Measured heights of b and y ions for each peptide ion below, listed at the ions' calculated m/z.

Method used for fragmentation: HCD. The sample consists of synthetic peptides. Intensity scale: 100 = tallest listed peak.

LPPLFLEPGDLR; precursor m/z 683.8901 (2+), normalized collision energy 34
BEGIN PEAKS
1) peak 175.119 / 4 <y1>
2) peak 211.144 / 32 <b2>
3) peak 288.203 / 71 <y2>
4) peak 308.197 / 15 <b3>
5) peak 400.219 / 1 <y7^2>
6) peak 403.230 / 1 <y3>
7) peak 421.281 / 4 <b4>
8) peak 460.251 / 1 <y4>
9) peak 473.753 / 1 <y8^2>
10) peak 530.295 / 1 <y9^2>
11) peak 557.304 / 32 <y5>
12) peak 568.349 / 8 <b5>
13) peak 578.822 / 11 <y10^2>
14) peak 627.348 / 100 <y11^2>
15) peak 681.433 / 2 <b6>
16) peak 686.347 / 12 <y6>
17) peak 799.431 / 17 <y7>
18) peak 810.476 / 2 <b7>
19) peak 946.499 / 23 <y8>
20) peak 1059.583 / 8 <y9>
21) peak 1079.577 / 1 <b10>
22) peak 1156.636 / 75 <y10>
23) peak 1253.689 / 1 <y11>
END PEAKS

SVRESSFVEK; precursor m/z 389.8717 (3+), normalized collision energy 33
BEGIN PEAKS
1) peak 147.113 / 100 <y1>
2) peak 172.108 / 4 <b3^2>
3) peak 187.108 / 14 <b2>
4) peak 188.116 / 4 <y3^2>
5) peak 236.629 / 4 <b4^2>
6) peak 261.650 / 6 <y4^2>
7) peak 276.155 / 95 <y2>
8) peak 280.145 / 3 <b5^2>
9) peak 343.209 / 29 <b3>
10) peak 375.224 / 88 <y3>
11) peak 472.251 / 35 <b4>
12) peak 491.254 / 28 <y8^2>
13) peak 522.292 / 42 <y4>
14) peak 540.788 / 11 <y9^2>
15) peak 559.283 / 43 <b5>
16) peak 609.324 / 15 <y5>
17) peak 646.315 / 70 <b6>
18) peak 696.356 / 3 <y6>
19) peak 793.384 / 18 <b7>
20) peak 892.452 / 2 <b8>
END PEAKS

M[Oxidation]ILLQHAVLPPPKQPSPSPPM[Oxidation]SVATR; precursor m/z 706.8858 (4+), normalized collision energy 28
BEGIN PEAKS
1) peak 175.119 / 9 <y1>
2) peak 261.127 / 11 <b2>
3) peak 347.204 / 3 <y3>
4) peak 374.211 / 10 <b3>
5) peak 376.710 / 9 <b6^2>
6) peak 389.200 / 7 <y7^2>
7) peak 412.228 / 26 <b7^2>
8) peak 437.726 / 100 <y8^2>
9) peak 461.763 / 26 <b8^2>
10) peak 487.295 / 4 <b4>
11) peak 518.305 / 11 <b9^2>
12) peak 529.769 / 11 <y10^2>
13) peak 533.304 / 5 <y5>
14) peak 564.963 / 4 <y16^3>
15) peak 566.831 / 6 <b10^2>
16) peak 573.285 / 2 <y11^2>
17) peak 597.314 / 23 <y17^3>
18) peak 621.811 / 8 <y12^2>
19) peak 680.340 / 6 <y6>
20) peak 685.840 / 4 <y13^2>
21) peak 777.392 / 23 <y7>
22) peak 798.414 / 8 <y15^2>
23) peak 823.449 / 10 <b7>
24) peak 846.941 / 14 <y16^2>
25) peak 855.472 / 8 <y24^3>
26) peak 874.445 / 15 <y8>
27) peak 895.467 / 62 <y17^2>
28) peak 922.518 / 17 <b8>
29) peak 952.009 / 8 <y18^2>
30) peak 976.045 / 11 <b18^2>
31) peak 1035.602 / 28 <b9>
32) peak 1058.530 / 7 <y10>
33) peak 1242.615 / 5 <y12>
END PEAKS

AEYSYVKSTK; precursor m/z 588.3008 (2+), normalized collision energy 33
BEGIN PEAKS
1) peak 147.113 / 51 <y1>
2) peak 201.087 / 100 <b2>
3) peak 248.160 / 13 <y2>
4) peak 335.193 / 41 <y3>
5) peak 363.213 / 11 <y6^2>
6) peak 364.150 / 12 <b3>
7) peak 406.729 / 5 <y7^2>
8) peak 451.182 / 7 <b4>
9) peak 463.287 / 57 <y4>
10) peak 488.261 / 37 <y8^2>
11) peak 552.782 / 5 <y9^2>
12) peak 562.356 / 46 <y5>
13) peak 725.419 / 47 <y6>
14) peak 812.451 / 97 <y7>
15) peak 975.515 / 71 <y8>
END PEAKS

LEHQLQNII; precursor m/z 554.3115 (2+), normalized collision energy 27
BEGIN PEAKS
1) peak 132.102 / 37 <y1>
2) peak 243.134 / 6 <b2>
3) peak 245.186 / 33 <y2>
4) peak 375.201 / 7 <b6^2>
5) peak 380.193 / 6 <b3>
6) peak 432.222 / 42 <b7^2>
7) peak 488.764 / 8 <b8^2>
8) peak 508.251 / 16 <b4>
9) peak 621.336 / 24 <b5>
10) peak 749.394 / 31 <b6>
11) peak 863.437 / 100 <b7>
12) peak 976.521 / 22 <b8>
END PEAKS

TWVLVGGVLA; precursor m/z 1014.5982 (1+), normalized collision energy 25
BEGIN PEAKS
1) peak 288.134 / 21 <b2>
2) peak 387.203 / 58 <b3>
3) peak 500.287 / 74 <b4>
4) peak 515.319 / 15 <y6>
5) peak 599.355 / 52 <b5>
6) peak 628.403 / 21 <y7>
7) peak 656.377 / 15 <b6>
8) peak 713.398 / 87 <b7>
9) peak 812.466 / 100 <b8>
10) peak 925.551 / 32 <b9>
END PEAKS

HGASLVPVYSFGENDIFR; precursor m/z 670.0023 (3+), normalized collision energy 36
BEGIN PEAKS
1) peak 175.119 / 13 <y1>
2) peak 195.088 / 6 <b2>
3) peak 266.125 / 6 <b3>
4) peak 283.158 / 3 <b6^2>
5) peak 322.187 / 9 <y2>
6) peak 331.685 / 10 <b7^2>
7) peak 353.157 / 7 <b4>
8) peak 381.219 / 1 <b8^2>
9) peak 435.271 / 18 <y3>
10) peak 462.751 / 1 <b9^2>
11) peak 466.241 / 25 <b5>
12) peak 499.241 / 1 <y8^2>
13) peak 506.267 / 1 <b10^2>
14) peak 550.298 / 5 <y4>
15) peak 565.309 / 100 <b6>
16) peak 662.362 / 5 <b7>
17) peak 664.341 / 15 <y5>
18) peak 761.430 / 20 <b8>
19) peak 793.384 / 9 <y6>
20) peak 850.405 / 50 <y7>
21) peak 924.494 / 2 <b9>
22) peak 997.474 / 21 <y8>
23) peak 1011.526 / 2 <b10>
24) peak 1084.506 / 26 <y9>
25) peak 1247.569 / 18 <y10>
26) peak 1346.638 / 3 <y11>
27) peak 1443.690 / 2 <y12>
END PEAKS

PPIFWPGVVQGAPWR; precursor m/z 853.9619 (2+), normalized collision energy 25
BEGIN PEAKS
1) peak 175.119 / 1 <y1>
2) peak 195.113 / 4 <b2>
3) peak 308.197 / 17 <b3>
4) peak 455.265 / 22 <b4>
5) peak 458.251 / 7 <y3>
6) peak 533.793 / 5 <y10^2>
7) peak 586.310 / 1 <y5>
8) peak 626.833 / 7 <y11^2>
9) peak 641.345 / 43 <b5>
10) peak 714.368 / 4 <y6>
11) peak 738.397 / 1 <b6>
12) peak 805.436 / 26 <y14^2>
13) peak 813.437 / 7 <y7>
14) peak 894.487 / 4 <b8>
15) peak 969.526 / 6 <y9>
16) peak 1066.579 / 100 <y10>
17) peak 1249.673 / 6 <b12>
18) peak 1252.659 / 24 <y11>
19) peak 1399.727 / 18 <y12>
20) peak 1512.811 / 6 <y13>
21) peak 1609.864 / 2 <y14>
END PEAKS

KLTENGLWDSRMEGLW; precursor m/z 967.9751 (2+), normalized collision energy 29
BEGIN PEAKS
1) peak 205.097 / 19 <y1>
2) peak 242.186 / 19 <b2>
3) peak 318.181 / 8 <y2>
4) peak 343.234 / 13 <b3>
5) peak 375.203 / 2 <y3>
6) peak 472.277 / 13 <b4>
7) peak 497.227 / 3 <y8^2>
8) peak 586.320 / 7 <b5>
9) peak 635.286 / 3 <y5>
10) peak 643.341 / 5 <b6>
11) peak 650.836 / 5 <b11^2>
12) peak 716.356 / 4 <b12^2>
13) peak 756.425 / 19 <b7>
14) peak 780.877 / 37 <b13^2>
15) peak 791.387 / 9 <y6>
16) peak 809.388 / 22 <b14^2>
17) peak 847.386 / 3 <y14^2>
18) peak 865.930 / 92 <b15^2>
19) peak 878.419 / 100 <y7>
20) peak 903.928 / 3 <y15^2>
21) peak 942.504 / 9 <b8>
22) peak 993.446 / 40 <y8>
23) peak 1057.531 / 39 <b9>
24) peak 1144.563 / 2 <b10>
25) peak 1179.525 / 56 <y9>
26) peak 1292.609 / 12 <y10>
27) peak 1300.664 / 2 <b11>
28) peak 1349.631 / 25 <y11>
29) peak 1463.674 / 14 <y12>
END PEAKS

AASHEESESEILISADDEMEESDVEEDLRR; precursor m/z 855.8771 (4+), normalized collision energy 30
BEGIN PEAKS
1) peak 175.119 / 8 <y1>
2) peak 444.304 / 4 <y3>
3) peak 496.215 / 2 <b5>
4) peak 529.207 / 17 <b10^2>
5) peak 559.775 / 3 <y9^2>
6) peak 585.749 / 10 <b11^2>
7) peak 625.258 / 3 <b6>
8) peak 642.291 / 2 <b12^2>
9) peak 713.311 / 3 <y18^3>
10) peak 742.349 / 4 <b14^2>
11) peak 754.338 / 4 <y12^2>
12) peak 818.860 / 15 <y13^2>
13) peak 841.332 / 13 <b8>
14) peak 876.373 / 23 <y14^2>
15) peak 916.485 / 6 <y7>
16) peak 928.364 / 3 <b9>
17) peak 933.887 / 26 <y15^2>
18) peak 969.405 / 30 <y16^2>
19) peak 1012.921 / 100 <y17^2>
20) peak 1057.407 / 43 <b10>
21) peak 1069.463 / 59 <y18^2>
22) peak 1126.005 / 19 <y19^2>
23) peak 1170.491 / 26 <b11>
24) peak 1182.547 / 4 <y20^2>
25) peak 1283.575 / 10 <b12>
END PEAKS